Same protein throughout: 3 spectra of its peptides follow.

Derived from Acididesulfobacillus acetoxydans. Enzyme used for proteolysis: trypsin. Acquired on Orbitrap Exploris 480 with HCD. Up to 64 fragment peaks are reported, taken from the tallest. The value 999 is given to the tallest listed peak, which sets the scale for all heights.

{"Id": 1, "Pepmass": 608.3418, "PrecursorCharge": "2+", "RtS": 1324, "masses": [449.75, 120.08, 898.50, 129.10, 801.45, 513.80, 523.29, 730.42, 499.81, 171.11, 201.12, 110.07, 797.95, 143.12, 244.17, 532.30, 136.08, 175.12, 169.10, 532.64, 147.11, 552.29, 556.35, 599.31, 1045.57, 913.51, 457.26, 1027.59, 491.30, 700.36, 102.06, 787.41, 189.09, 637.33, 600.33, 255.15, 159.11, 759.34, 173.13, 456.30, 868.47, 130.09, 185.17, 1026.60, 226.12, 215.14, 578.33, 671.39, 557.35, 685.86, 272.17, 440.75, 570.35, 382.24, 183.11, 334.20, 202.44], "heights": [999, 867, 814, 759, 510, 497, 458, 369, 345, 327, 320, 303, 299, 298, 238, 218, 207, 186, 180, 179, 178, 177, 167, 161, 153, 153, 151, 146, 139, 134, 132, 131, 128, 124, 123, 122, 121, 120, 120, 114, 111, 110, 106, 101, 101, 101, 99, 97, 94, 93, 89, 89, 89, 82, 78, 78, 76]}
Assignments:
y10++: 449.75
immonium F: 120.08
y10: 898.50
y1-H2O: 129.10
y9: 801.45
y11++: 523.29
y8: 730.42
b2: 171.11
int LS: 201.12
a2: 143.12
y2: 244.17
int PA: 169.10
y1: 147.11
y11: 1045.57
int LS-CO: 173.13
y1-NH3: 130.09
int PAG: 226.12
int TL: 215.14
y10-H2O++: 440.75
int LS-H2O: 183.11
Leading candidate: AVFPAGTLSGAPK
ID confidence: 99%
Other contenders: none close

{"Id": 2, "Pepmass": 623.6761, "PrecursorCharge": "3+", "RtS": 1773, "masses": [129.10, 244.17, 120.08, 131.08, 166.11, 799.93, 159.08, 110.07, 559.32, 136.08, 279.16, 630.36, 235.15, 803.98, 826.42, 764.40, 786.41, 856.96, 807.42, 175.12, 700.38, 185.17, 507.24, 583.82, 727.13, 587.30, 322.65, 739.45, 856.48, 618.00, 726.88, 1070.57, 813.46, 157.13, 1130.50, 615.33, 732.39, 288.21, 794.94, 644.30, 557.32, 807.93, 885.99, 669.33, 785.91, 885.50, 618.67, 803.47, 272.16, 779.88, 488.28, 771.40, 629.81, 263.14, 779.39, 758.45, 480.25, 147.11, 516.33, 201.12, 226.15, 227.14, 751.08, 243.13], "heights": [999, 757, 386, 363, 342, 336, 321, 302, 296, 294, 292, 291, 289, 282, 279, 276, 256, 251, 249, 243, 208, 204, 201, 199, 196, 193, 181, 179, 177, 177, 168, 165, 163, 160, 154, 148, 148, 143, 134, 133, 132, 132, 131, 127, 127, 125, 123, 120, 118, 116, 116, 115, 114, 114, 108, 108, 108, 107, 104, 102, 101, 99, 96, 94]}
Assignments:
y2++: 166.11
y4++: 279.16
y13++: 807.42
y1: 175.12
b6: 700.38
b10-NH3++: 583.82
b5: 587.30
precursor-NH3+++: 618.00
b9: 1070.57
y4: 557.32
y5-NH3: 669.33
Leading candidate: VRAMEILQELEPERR
ID confidence: 99%
Other contenders: none close

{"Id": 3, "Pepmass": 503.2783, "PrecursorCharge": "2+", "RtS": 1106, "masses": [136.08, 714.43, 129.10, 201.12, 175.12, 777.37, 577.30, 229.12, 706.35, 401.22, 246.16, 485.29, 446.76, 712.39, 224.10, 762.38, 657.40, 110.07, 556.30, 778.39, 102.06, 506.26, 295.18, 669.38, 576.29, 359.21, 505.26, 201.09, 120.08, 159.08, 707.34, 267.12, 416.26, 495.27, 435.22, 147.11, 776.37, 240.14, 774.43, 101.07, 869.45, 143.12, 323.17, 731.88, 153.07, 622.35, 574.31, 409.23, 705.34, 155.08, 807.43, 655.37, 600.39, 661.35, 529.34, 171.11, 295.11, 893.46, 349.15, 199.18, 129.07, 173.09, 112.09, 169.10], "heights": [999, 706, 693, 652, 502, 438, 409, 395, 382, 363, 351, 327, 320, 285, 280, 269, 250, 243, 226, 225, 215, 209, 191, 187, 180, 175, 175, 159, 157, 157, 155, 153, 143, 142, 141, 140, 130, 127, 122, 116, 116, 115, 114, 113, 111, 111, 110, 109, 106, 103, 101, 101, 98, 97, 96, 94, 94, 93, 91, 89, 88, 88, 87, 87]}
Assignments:
immonium Y: 136.08
y8: 714.43
y1: 175.12
y2: 246.16
y7: 657.40
y4: 416.26
a2: 101.07
y6: 600.39
y5: 529.34
b4: 349.15
b2: 129.07
immonium R-NH3: 112.09
Leading candidate: GAYGGALGIAR
ID confidence: 99%
Other contenders: none close

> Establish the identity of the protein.
Anthranilate synthase (DEACI_2586, A0A8S0XC57).

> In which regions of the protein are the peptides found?
AVFPAGTLSGAPK (503-515), VRAMEILQELEPERR (516-530), GAYGGALGIAR (531-541).

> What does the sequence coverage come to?
The sequence coverage is 39 of 602 residues, equal to 6%.